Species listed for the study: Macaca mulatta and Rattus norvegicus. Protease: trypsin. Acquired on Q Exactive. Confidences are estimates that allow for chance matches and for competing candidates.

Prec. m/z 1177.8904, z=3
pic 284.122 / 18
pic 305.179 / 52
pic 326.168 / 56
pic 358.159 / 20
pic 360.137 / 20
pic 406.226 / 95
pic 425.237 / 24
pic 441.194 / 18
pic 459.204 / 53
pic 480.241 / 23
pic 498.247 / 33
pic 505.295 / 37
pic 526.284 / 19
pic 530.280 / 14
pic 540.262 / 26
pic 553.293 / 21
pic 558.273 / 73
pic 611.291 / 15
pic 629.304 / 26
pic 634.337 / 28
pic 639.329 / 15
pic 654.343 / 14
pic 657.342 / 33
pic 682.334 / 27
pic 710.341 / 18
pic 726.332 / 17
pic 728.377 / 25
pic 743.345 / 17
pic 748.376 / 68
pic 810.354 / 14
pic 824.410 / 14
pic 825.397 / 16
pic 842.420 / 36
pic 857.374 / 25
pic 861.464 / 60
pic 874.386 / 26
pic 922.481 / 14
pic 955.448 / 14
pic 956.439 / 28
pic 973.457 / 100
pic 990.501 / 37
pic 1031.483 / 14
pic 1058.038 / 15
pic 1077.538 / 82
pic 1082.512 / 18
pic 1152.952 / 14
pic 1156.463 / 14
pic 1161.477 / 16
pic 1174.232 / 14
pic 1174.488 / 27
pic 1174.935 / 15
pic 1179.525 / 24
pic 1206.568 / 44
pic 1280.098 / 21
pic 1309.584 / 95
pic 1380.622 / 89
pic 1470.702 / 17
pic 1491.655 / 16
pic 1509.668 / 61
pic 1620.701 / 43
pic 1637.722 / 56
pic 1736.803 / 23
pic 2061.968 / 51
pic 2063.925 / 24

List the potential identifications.
* VTEEVVANMPEGLTPDLVQEACESELNEVTGTK: very strong

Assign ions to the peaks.
  305.179 y3 +GTK
  406.226 y4 +T
  505.295 y5 +V
  634.337 y6 +E
  748.376 y7 +N
  861.464 y8 +L
  990.501 y9 +E
  1077.538 y10 +S
  1206.568 y11 +E
  1309.584 y12 +C
  1380.622 y13 +A
  1509.668 y14 +E
  1637.722 y15 +Q
  1736.803 y16 +V
  2061.968 y19 +PDL
  1031.483 y19++
  1280.098 y24++
  459.204 b4
  558.273 b5 +V
  657.342 b6 +V
  728.377 b7 +A
  842.420 b8 +N
  973.457 b9 +M
  1470.702 b14
  1491.655 y14-H2O
  1620.701 y15-NH3
  810.354 y15-H2O++
  441.194 b4-H2O
  540.262 b5-H2O
  639.329 b6-H2O
  824.410 b8-H2O
  825.397 b8-NH3
  955.448 b9-H2O
  956.439 b9-NH3
  530.280 a5
  284.122 int PEG
  326.168 int PDL
  358.159 int EEV
  360.137 int TEE
  425.237 int PDLV
  553.293 int PDLVQ
  682.334 int PDLVQE